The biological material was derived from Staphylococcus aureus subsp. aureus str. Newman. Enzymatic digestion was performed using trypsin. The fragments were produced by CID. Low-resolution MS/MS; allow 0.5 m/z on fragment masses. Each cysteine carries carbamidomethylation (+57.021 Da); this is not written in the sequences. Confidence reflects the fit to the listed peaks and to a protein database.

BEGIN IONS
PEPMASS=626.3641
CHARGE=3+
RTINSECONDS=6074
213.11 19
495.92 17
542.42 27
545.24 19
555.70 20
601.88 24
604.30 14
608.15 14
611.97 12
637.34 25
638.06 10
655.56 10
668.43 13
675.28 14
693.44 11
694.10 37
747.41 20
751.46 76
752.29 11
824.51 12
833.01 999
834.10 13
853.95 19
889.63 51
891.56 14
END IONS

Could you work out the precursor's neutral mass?
The calculation (m/z − 1.00728) × 3 returns 1876.070 Da.

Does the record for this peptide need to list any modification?
Yes - a heavy SILAC label on K11 and a heavy SILAC label on K16.

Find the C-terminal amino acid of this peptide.
Lysine (K)

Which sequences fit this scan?
VLYDLAIVPTK(+8)EPFQK(+8)
Probability: 99%

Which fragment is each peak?
* 833.01 = y14++
* 751.46 = y13++
* 889.63 = y15++
* 694.10 = y12++
* 637.34 = y11++
* 601.88 = y10++
* 555.70 = y14+++

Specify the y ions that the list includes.
y10, y11, y12, y13, y14 and y15.

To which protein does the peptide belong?
Leucine--tRNA ligase (leuS, A6QHU1), residues 548 to 563.

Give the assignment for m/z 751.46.
The identity of the m/z 751.46 peak is y13++: the last 13 residues (DLAIVPTKEPFQK), charge 2+.

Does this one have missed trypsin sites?
Missed sites: 0.